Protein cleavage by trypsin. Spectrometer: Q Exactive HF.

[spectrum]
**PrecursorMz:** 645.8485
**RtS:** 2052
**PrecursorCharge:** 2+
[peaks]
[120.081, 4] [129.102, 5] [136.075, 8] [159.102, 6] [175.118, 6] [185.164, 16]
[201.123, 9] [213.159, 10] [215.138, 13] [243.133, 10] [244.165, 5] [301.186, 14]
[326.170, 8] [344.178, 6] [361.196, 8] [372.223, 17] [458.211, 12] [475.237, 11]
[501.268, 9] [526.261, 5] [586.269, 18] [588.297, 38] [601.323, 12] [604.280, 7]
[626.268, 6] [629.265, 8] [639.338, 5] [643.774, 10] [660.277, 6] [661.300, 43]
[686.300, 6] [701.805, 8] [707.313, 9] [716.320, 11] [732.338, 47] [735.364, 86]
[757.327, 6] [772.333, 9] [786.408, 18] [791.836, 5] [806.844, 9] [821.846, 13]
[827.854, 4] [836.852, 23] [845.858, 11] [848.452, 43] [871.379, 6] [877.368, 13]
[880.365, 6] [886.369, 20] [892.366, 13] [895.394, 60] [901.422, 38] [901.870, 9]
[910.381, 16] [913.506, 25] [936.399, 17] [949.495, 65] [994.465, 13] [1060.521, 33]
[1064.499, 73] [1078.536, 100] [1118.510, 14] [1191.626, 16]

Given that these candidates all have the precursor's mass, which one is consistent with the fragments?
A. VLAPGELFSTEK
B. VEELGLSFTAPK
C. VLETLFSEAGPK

C - VLETLFSEAGPK.

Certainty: very high
Labelled peaks: imm(F) 120.081, y(1)-H2O 129.102, a(2) 185.164, b(2) 213.159, y(2) 244.165, y(3) 301.186, internal LET-H2O 326.170, internal LET 344.178, y(4) 372.223, y(5) 501.268, y(6) 588.297, y(7) 735.364, y(8) 848.452, y(9) 949.495, y(10)-H2O 1060.521, y(10) 1078.536, y(11) 1191.626